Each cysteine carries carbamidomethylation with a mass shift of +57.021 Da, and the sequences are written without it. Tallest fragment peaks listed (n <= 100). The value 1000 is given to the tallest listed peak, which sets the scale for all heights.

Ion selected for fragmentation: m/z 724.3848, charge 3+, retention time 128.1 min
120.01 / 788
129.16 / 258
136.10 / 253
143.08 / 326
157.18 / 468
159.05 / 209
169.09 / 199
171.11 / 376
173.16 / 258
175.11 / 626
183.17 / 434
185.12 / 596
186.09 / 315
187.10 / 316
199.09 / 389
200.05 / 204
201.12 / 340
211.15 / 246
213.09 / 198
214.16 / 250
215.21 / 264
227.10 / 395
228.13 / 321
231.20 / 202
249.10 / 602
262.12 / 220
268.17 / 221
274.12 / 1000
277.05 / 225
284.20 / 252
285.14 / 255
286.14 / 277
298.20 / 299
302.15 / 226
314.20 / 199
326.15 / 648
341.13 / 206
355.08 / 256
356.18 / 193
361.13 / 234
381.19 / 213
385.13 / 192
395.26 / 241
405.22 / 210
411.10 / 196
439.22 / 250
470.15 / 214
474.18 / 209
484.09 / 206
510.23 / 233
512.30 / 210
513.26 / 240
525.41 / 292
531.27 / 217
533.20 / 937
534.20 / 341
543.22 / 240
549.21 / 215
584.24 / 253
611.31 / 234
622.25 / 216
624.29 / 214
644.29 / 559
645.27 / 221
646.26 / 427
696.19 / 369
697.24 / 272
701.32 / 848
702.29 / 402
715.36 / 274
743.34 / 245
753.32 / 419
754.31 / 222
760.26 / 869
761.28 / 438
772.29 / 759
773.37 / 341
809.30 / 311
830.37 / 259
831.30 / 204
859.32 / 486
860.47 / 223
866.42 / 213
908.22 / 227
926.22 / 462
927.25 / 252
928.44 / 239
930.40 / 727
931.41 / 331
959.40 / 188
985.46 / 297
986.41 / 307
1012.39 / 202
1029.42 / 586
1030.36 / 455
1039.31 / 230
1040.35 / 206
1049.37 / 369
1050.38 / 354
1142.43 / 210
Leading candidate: EFPIDLGQEIVAVNLGSDVR
Match probability: 0.99
Molecular formula: C96H155N25O32
Error: +2.6 ppm
Intensity explained: 31%
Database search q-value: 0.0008
From protein: Uncharacterized protein (SPN3US_0103, G5DEJ6)
Position in protein: 55-74
Organism: Salmonella phage
Precursor neutral mass: 2170.133 Da
Residues whose order the peaks leave open: E1-F2, P3-L6, Q8-V11, G16-D18
Assignments: 120.01 Imm-F, 175.11 y1, 249.10 a2, 274.12 y2, 277.05 b2, 533.20 y5, 534.20 y5 iso1, 646.26 y6, 715.36 b6, 760.26 y7, 761.28 y7 iso1, 772.29 b7, 773.37 b7 iso1, 859.32 y8, 860.47 y8 iso1, 930.40 y9, 931.41 y9 iso1, 1029.42 b9 or y10, 1142.43 b10 or y11

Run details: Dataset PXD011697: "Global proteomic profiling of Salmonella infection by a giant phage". Organism(s): Salmonella phage SPN3US. Conditions of this sample: material: cells; medium: M9CA medium with glucose. Proteolysis: trypsin. Spectrometer: Orbitrap Fusion Lumos. The fragment scans are low resolution (about ±0.5 m/z).